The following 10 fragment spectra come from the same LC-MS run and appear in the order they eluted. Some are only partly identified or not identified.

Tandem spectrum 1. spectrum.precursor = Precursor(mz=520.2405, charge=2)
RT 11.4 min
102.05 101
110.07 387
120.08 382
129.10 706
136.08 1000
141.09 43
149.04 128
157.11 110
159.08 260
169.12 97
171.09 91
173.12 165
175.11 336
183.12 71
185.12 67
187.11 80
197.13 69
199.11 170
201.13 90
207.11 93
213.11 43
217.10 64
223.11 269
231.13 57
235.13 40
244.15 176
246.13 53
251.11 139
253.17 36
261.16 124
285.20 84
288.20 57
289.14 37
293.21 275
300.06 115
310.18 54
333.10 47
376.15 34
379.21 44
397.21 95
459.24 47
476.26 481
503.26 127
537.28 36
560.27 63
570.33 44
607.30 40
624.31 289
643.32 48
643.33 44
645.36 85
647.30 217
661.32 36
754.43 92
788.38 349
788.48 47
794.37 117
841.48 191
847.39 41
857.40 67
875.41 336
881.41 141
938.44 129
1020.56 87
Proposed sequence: TGSFSYSYK 0.98
Calculated monoisotopic mass: 1038.4658 Da
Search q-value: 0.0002
Ions assigned: 310.18 y2+, 397.21 y3+, 560.27 y4+, 647.30 y5+, 794.37 y6+, 881.41 y7+, 938.44 y8+, 120.08 imm(F), 136.08 imm(Y)

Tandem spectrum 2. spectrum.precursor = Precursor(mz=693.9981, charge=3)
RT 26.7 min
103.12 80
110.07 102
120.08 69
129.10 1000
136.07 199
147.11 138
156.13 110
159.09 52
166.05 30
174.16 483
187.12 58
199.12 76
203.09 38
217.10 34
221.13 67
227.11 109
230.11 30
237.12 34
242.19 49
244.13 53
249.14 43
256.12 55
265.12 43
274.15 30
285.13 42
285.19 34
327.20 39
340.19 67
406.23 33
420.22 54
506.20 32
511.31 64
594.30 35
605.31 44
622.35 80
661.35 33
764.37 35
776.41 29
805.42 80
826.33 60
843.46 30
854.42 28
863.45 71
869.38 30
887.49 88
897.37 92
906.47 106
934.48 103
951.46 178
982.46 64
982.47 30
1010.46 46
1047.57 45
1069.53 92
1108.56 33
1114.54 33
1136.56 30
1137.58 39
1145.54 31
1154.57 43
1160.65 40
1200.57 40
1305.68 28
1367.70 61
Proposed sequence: DSEDKHNALYTISGQWSK isolated at M+1 0.99
Calculated monoisotopic mass: 2077.9705 Da
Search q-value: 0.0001
Ions assigned: 147.11 y1+, 420.22 y3+, 605.31 y5+, 805.42 y7+, 906.47 y8+, 1069.53 y9+, 1367.70 y12+, 982.47 y17++, 826.33 b7+, 897.37 b8+, 1010.46 b9+, 129.10 y1-H2O+, 869.38 a8+, 982.46 a9+, 110.07 imm(H), 136.07 imm(Y), 159.09 imm(W)

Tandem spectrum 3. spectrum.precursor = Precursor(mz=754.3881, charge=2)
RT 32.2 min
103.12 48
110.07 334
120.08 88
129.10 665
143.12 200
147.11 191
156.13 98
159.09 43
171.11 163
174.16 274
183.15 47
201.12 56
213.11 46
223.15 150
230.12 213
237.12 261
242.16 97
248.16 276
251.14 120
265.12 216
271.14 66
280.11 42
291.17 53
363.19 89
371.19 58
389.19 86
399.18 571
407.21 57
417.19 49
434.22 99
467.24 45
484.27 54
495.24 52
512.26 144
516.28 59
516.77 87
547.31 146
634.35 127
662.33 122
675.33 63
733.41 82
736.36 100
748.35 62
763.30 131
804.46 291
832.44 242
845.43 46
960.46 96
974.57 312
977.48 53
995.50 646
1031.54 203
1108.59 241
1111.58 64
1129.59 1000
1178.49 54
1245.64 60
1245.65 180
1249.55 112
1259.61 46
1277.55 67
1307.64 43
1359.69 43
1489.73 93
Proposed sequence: FNHIYGIDLADTK isolated at M+1 0.99
Calculated monoisotopic mass: 1505.7514 Da
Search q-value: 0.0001
Ions assigned: 248.16 y2+, 363.19 y3+, 434.22 y4+, 547.31 y5+, 662.33 y6+, 832.44 y8+, 995.50 y9+, 1108.59 y10+, 1245.65 y11+, 1359.69 y12+, 399.18 b3+, 512.26 b4+, 675.33 b5+, 845.43 b7+, 960.46 b8+, 1259.61 b11+, 129.10 y1-H2O+, 495.24 b4-NH3+, 484.27 a4+, 110.07 imm(H), 120.08 imm(F)

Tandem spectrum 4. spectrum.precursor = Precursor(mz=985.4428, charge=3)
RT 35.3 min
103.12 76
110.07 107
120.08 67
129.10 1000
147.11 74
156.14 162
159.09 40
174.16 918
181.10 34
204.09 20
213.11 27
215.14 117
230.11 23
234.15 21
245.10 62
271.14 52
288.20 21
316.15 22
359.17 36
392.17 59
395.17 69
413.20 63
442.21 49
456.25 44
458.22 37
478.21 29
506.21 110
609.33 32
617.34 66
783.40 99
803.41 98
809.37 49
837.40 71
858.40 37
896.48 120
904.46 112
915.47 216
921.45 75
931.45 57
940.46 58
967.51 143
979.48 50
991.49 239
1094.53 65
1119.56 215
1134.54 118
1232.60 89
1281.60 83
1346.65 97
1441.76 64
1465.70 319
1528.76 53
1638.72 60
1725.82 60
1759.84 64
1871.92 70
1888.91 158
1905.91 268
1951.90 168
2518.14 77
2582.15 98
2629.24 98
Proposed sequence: IEQDNM(+15.99)TETDHFENIQSTNWQSLR isolated at M+2 0.85; alternatively another sequence or form 0.15
Calculated monoisotopic mass: 2951.2992 Da
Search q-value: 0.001
Ions assigned: 288.20 y2+, 803.41 y6+, 904.46 y7+, 991.49 y8+, 1119.56 y9+, 1346.65 y11+, 1759.84 y14+, 2582.15 y21+, 979.48 y16-H2O++, 215.14 a2+, 110.07 imm(H), 120.08 imm(F), 159.09 imm(W)

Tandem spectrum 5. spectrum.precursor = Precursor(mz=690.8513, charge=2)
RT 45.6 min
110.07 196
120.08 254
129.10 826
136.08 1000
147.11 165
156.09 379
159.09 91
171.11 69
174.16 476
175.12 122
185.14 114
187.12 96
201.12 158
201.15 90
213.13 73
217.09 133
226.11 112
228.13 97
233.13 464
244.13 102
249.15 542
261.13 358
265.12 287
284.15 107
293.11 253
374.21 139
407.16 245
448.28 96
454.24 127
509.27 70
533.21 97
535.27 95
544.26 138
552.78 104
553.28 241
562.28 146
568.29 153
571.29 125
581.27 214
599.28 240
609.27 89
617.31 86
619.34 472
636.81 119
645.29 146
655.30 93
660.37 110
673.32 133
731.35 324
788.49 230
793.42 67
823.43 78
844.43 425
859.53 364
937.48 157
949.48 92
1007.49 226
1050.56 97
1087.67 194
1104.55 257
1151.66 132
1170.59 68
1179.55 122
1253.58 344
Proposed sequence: YIPYLYNGLQH 0.99
Calculated monoisotopic mass: 1379.6874 Da
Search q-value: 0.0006
Ions assigned: 454.24 y4+, 568.29 y5+, 731.35 y6+, 844.43 y7+, 1007.49 y8+, 1104.55 y9+, 552.78 y9++, 374.21 b3+, 544.26 y9-NH3++, 110.07 imm(H), 136.08 imm(Y)

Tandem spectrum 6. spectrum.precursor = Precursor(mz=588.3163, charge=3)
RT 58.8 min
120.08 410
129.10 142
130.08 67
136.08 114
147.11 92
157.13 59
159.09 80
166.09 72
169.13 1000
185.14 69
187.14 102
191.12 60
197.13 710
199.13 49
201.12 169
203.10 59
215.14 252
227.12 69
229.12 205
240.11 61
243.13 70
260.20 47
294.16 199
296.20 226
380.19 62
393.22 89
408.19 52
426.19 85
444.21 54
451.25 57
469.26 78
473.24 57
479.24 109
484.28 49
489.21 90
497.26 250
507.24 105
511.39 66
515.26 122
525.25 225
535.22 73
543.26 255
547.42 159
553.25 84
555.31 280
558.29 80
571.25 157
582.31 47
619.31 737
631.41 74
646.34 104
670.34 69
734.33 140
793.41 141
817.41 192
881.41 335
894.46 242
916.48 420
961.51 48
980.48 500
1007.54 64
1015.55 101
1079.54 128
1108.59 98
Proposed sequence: EGGSIPITLTFEQELK isolated at M+1 0.90
Calculated monoisotopic mass: 1760.9196 Da
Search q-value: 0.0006
Ions assigned: 147.11 y1+, 260.20 y2+, 646.34 y5+, 793.41 y6+, 894.46 y7+, 1007.54 y8+, 1108.59 y9+, 444.21 b5+, 129.10 y1-H2O+, 426.19 b5-H2O+, 582.31 prec-NH3+++, 120.08 imm(F)

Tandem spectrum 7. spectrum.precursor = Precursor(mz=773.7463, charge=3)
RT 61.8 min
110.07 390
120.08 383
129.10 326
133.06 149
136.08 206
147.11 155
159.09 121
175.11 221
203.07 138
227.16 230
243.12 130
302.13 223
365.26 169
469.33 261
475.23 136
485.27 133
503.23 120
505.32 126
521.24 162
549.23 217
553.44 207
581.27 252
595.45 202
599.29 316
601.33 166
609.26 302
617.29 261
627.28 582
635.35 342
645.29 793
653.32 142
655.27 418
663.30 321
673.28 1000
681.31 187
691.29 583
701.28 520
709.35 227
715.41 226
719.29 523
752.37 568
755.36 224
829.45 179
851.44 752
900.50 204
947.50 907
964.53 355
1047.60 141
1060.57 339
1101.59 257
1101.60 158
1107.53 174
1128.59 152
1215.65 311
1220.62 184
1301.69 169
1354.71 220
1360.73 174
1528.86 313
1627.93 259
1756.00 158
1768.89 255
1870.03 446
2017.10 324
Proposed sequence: SDVFNQVVKSIHIVGSYVGNR isolated at M+1 0.99
Calculated monoisotopic mass: 2317.2179 Da
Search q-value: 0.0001
Ions assigned: 752.37 y7+, 851.44 y8+, 964.53 y9+, 1101.59 y10+, 1301.69 y12+, 715.41 y13++, 1528.86 y14+, 1627.93 y15+, 1756.00 y16+, 1870.03 y17+, 2017.10 y18+, 203.07 b2+, 302.13 b3+, 1354.71 b12+, 947.50 y9-NH3+, 110.07 imm(H), 136.08 imm(Y)

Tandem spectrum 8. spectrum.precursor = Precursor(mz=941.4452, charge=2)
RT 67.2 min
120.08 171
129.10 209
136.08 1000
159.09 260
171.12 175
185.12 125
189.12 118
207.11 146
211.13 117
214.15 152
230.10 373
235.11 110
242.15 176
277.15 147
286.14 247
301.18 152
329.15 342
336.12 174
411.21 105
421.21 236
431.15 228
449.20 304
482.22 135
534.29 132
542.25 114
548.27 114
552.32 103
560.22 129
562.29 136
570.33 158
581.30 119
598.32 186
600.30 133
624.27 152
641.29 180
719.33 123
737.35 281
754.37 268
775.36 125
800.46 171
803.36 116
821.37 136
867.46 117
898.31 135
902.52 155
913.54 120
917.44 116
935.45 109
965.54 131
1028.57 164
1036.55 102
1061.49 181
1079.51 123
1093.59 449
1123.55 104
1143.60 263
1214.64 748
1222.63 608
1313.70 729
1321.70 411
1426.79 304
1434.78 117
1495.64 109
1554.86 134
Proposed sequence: DNNSPIILQTSNGGAAYF 0.70; alternatively another sequence or form 0.30
Ions assigned: 329.15 y2+, 431.15 b4+, 641.29 b6+, 754.37 b7+, 867.46 b8+, 624.27 b6-NH3+, 737.35 b7-NH3+, 120.08 imm(F), 136.08 imm(Y)

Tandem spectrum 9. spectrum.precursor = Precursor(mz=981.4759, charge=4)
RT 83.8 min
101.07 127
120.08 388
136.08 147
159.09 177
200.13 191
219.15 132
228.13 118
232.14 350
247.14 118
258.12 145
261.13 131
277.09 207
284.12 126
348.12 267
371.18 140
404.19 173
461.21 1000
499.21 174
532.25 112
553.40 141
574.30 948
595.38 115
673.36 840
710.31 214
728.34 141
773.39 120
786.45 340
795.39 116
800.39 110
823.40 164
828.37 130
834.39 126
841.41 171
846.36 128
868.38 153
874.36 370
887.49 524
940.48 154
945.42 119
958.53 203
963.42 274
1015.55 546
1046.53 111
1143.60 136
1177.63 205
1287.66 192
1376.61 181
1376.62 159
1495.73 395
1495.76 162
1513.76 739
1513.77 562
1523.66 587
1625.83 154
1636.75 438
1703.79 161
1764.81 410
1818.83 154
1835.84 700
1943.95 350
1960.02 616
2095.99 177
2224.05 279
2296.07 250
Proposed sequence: VFMEQPHYTENFIQAIM(+15.99)EAIPEGSQGATLVIGGDGR isolated at M+1 0.98
Calculated monoisotopic mass: 3920.8713 Da
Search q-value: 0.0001
Ions assigned: 232.14 y2+, 404.19 y4+, 461.21 y5+, 574.30 y6+, 673.36 y7+, 786.45 y8+, 887.49 y9+, 958.53 y10+, 1015.55 y11+, 1143.60 y12+, 1287.66 y14+, 1513.76 y16+, 1376.61 b11+, 1523.66 b12+, 1636.75 b13+, 1764.81 b14+, 1835.84 b15+, 2095.99 b17+, 2296.07 b19+, 1495.76 y16-H2O+, 1818.83 b15-NH3+, 219.15 a2+, 261.13 internal IM(+15.99), 284.12 internal PEG, 348.12 internal M(+15.99)EA, 499.21 internal PEGSQ, 101.07 imm(Q), 120.08 imm(F), 136.08 imm(Y)

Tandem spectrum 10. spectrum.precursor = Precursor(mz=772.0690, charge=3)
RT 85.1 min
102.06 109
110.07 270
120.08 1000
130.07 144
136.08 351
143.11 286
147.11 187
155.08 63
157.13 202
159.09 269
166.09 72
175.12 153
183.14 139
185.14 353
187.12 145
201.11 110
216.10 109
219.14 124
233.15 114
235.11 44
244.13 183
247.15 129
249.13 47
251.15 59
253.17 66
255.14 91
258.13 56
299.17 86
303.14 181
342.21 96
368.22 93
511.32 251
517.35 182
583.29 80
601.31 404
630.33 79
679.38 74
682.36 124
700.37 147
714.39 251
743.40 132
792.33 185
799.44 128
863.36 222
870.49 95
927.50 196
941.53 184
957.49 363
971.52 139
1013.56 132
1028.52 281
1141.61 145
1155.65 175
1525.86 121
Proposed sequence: GLGSSGAAVVAGVM(+15.99)LANEIGQLHF 0.90
Calculated monoisotopic mass: 2313.1787 Da
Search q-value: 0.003
Ions assigned: 166.09 y1+, 303.14 y2+, 601.31 y5+, 714.39 y6+, 957.49 y8+, 1028.52 y9+, 1141.61 y10+, 700.37 b9+, 799.44 b10+, 870.49 b11+, 927.50 b12+, 583.29 b8-H2O+, 682.36 b9-H2O+, 216.10 internal SGA, 299.17 internal LAN, 102.06 imm(E), 110.07 imm(H), 120.08 imm(F)

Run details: Peptides were generated by digestion with trypsin.